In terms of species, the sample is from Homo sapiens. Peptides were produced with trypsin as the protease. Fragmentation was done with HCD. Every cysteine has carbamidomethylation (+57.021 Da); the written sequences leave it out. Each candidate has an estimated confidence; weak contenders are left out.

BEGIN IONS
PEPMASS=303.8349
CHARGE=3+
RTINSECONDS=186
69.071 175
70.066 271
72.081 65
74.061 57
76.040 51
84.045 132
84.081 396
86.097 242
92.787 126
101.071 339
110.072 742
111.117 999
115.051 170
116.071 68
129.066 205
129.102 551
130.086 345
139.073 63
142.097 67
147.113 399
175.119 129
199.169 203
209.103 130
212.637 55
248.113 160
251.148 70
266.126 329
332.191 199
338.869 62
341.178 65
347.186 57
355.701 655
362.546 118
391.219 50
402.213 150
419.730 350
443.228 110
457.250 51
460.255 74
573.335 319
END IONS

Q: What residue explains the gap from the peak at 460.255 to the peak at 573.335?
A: Measured gap 113.080 versus residue mass 113.084: a match to leucine or isoleucine (L/I).

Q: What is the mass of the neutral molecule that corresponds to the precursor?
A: 908.483 Da, where the mass equals 3 times (m/z − 1.00728).

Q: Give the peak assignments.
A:
  147.113 y1+ +K
  74.061 y1++
  332.191 y4+ +GGA
  460.255 y5+ +Q
  573.335 y6+ +L
  355.701 y7++ +H
  391.219 y8++ +A
  419.730 y9++ +G
  129.066 b2+ +AG
  129.102 y1-H2O+
  130.086 y1-NH3+
  443.228 y5-NH3+
  347.186 y7-NH3++
  101.071 a2+
  115.051 GG internal
  209.103 AH internal
  251.148 HL internal
  266.126 GAH internal
  84.045 imm(Q-NH3)
  84.081 imm(K-NH3)
  86.097 imm(L/I)
  110.072 imm(H)

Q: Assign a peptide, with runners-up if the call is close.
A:
  AGAHLQGGAK (prob. 0.99)

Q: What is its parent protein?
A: Glyceraldehyde-3-phosphate dehydrogenase (GAPDH, P04406), residues 108 to 117.

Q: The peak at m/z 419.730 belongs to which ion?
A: The peak at m/z 419.730 belongs to y9++, i.e. the last 9 residues (GAHLQGGAK), charge 2+.

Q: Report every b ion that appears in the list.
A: b2.

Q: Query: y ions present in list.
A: y1, y4, y5, y6, y7, y8 and y9.